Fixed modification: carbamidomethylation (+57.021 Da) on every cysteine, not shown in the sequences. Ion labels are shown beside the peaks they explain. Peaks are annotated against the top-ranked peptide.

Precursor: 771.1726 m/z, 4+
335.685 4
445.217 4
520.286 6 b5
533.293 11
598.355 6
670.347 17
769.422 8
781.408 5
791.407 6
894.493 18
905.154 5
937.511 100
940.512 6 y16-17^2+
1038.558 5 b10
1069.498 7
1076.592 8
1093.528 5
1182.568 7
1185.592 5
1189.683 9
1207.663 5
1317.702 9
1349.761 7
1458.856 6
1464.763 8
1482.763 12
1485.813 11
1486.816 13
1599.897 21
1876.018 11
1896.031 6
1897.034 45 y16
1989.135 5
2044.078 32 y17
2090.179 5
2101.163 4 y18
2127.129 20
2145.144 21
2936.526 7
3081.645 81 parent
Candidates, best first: {"TPALHFKSVGFHLPSREFQVPTFTIPK": "tentative"}
Observed mass: 3080.661 Da

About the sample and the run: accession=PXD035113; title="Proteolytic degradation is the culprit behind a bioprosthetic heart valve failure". The biological source of the sample is Homo sapiens. Protein digestion was performed with trypsin. MS instrument: maXis.